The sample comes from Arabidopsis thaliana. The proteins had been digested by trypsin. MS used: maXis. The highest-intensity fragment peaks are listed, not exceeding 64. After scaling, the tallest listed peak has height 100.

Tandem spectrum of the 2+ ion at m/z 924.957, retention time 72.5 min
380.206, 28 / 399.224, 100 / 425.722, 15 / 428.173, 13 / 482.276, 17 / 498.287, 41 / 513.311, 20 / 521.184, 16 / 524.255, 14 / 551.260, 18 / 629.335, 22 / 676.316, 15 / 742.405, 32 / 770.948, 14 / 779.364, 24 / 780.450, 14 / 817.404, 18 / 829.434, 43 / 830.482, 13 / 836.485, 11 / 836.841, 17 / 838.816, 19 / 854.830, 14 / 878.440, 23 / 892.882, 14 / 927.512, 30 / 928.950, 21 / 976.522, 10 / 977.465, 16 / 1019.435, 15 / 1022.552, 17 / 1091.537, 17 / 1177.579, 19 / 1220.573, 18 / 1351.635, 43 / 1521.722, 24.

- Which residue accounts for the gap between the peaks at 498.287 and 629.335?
  gap=131.048; residue=methionine (M); residue mass=131.040

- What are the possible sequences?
  DVLAVMEDFSPEQLGAK 99%

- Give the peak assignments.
  m/z 742.405: y7
m/z 829.434: y8 +S
m/z 976.522: y9 +F
m/z 1091.537: y10 +D
m/z 1220.573: y11 +E
m/z 1351.635: y12 +M
m/z 676.316: y12^2
m/z 1521.722: y14 +AV
m/z 399.224: b4
m/z 498.287: b5 +V
m/z 629.335: b6 +M

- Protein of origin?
  Glycine--tRNA ligase, mitochondrial 1 (At1g29880, O23627), residues 238 to 254 (shared; other genes: 3).

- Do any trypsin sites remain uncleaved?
  No, none.

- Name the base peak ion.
  m/z 399.224 is assigned as b4, that is, the first 4 residues (DVLA), charge 1+.

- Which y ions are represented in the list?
  y7, y8, y9, y10, y11, y12 and y14.